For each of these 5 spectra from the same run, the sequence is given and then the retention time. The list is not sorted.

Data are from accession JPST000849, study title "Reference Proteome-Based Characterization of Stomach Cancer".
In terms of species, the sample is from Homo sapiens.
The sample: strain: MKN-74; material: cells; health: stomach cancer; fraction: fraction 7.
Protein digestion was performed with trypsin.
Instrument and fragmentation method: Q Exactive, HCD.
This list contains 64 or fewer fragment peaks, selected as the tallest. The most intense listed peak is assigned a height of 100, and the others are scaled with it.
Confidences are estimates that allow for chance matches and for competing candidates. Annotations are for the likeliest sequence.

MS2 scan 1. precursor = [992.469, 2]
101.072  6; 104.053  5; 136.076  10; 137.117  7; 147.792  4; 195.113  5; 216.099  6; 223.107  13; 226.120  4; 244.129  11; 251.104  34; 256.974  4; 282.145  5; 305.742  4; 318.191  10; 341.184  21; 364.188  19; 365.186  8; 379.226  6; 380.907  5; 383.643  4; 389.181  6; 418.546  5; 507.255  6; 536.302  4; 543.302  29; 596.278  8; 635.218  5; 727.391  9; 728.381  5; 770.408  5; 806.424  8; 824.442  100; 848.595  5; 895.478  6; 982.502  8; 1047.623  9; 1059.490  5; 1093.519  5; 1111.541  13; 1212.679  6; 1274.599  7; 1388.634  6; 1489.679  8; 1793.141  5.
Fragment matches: 101.072 is Q immonium, 104.053 is M immonium, 136.076 is Y immonium, 137.117 is y1-H2O, 195.113 is int(PP), 216.099 is int(TN), 223.107 is a2, 226.120 is int(PQ), 251.104 is b2, 282.145 is int(PPS), 318.191 is y2, 364.188 is b3, 389.181 is int(PQY), 507.255 is int(PPSPQ), 543.302 is y4, 596.278 is b5, 727.391 is y6, 806.424 is y7-H2O, 824.442 is y7, 895.478 is y8, 982.502 is y9, 1093.519 is y10-H2O, 1111.541 is y10, 1274.599 is y11, 1388.634 is y12, 1489.679 is y13
Candidate sequences:
  SYLMTNYESAPPSPQYK(+8), 0.99
RT: 93.6 min

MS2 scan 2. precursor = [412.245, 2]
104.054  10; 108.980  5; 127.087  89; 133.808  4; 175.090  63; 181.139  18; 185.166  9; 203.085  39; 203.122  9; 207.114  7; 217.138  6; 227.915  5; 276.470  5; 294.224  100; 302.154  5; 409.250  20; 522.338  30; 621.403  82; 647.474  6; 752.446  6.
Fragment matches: 104.054 is M immonium, 175.090 is a2, 181.139 is y1, 203.085 is b2, 294.224 is y2, 302.154 is b3, 409.250 is y3, 522.338 is y4, 621.403 is y5, 752.446 is y6
Candidate sequences:
  AMVLDLR(+6), 0.99
RT: 61.6 min

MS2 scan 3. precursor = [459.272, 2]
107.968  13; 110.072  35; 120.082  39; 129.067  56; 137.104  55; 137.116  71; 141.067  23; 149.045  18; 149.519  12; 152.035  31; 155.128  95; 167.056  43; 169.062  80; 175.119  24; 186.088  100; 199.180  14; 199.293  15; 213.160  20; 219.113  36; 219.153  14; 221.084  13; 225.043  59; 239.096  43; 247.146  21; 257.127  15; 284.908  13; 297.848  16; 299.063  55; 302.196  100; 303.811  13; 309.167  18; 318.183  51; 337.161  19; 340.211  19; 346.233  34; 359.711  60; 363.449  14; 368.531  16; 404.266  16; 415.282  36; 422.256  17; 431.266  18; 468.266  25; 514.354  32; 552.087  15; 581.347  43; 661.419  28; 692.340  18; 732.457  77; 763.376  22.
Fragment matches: 120.082 is F immonium, 137.116 is y1-H2O, 155.128 is y1, 169.062 is b2-NH3, 186.088 is b2, 257.127 is b3, 302.196 is y2, 318.183 is int(AFV), 415.282 is y3, 431.266 is int(AFVI), 514.354 is y4, 661.419 is y5, 732.457 is y6
Candidate sequences:
  GQAFVIFK(+8), 0.99
RT: 76.8 min

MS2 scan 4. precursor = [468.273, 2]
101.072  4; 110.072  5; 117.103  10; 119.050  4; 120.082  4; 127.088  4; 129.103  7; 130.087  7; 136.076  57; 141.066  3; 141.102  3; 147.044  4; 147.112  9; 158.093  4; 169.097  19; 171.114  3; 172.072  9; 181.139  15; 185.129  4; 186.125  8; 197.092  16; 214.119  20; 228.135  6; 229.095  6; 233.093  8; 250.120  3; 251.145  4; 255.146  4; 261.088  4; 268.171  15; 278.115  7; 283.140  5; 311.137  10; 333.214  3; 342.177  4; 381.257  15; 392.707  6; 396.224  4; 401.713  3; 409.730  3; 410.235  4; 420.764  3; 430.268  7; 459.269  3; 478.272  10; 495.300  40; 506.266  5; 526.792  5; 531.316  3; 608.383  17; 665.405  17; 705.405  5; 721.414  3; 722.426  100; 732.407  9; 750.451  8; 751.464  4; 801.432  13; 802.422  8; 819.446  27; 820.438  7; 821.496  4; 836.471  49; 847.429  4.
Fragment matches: 171.114 is int(GL), 172.072 is int(NG), 181.139 is y1, 186.125 is a2, 197.092 is b2-NH3, 214.119 is b2, 228.135 is int(LN), 229.095 is int(NGG), 251.145 is y2-NH3, 268.171 is y2, 311.137 is b4-NH3, 342.177 is int(NGGL), 381.257 is y3, 409.730 is y8-H2O++, 459.269 is parent-H2O++, 478.272 is y4-NH3, 495.300 is y4, 608.383 is y5, 665.405 is y6, 705.405 is y7-NH3, 722.426 is y7, 819.446 is y8-NH3, 836.471 is y8
Candidate sequences:
  VNGGLNLSR(+6), 0.99
RT: 28.9 min

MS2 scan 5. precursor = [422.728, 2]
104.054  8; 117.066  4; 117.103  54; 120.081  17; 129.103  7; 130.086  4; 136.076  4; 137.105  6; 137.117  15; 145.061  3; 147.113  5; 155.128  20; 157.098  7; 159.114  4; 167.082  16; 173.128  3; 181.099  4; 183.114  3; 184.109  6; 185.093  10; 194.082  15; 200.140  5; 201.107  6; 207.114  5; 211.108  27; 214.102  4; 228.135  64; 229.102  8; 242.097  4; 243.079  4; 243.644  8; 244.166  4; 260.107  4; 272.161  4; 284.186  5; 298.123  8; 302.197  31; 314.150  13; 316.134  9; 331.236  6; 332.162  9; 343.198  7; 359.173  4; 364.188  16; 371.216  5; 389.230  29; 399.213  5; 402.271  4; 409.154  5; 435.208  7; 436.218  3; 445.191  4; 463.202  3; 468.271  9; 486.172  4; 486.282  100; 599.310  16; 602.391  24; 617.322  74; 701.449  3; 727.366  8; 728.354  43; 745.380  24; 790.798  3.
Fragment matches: 104.054 is M immonium, 120.081 is F immonium, 137.117 is y1-H2O, 155.128 is y1, 157.098 is int(PS-CO), 167.082 is int(PS-H2O), 185.093 is int(PS), 200.140 is a2, 201.107 is int(MP-CO), 211.108 is b2-NH3, 228.135 is b2, 229.102 is int(MP), 243.644 is y4++, 260.107 is int(QM), 284.186 is y2-H2O, 298.123 is int(MPS-H2O), 302.197 is y2, 314.150 is int(PSF-H2O), 316.134 is int(MPS), 332.162 is int(PSF), 359.173 is b3, 364.188 is y6-H2O++, 371.216 is y3-H2O, 389.230 is y3, 463.202 is int(MPSF), 468.271 is y4-H2O, 486.282 is y4, 599.310 is y5-H2O, 617.322 is y5, 727.366 is y6-H2O, 728.354 is y6-NH3, 745.380 is y6
Candidate sequences:
  VQMPSFK(+8), 0.99
RT: 51.8 min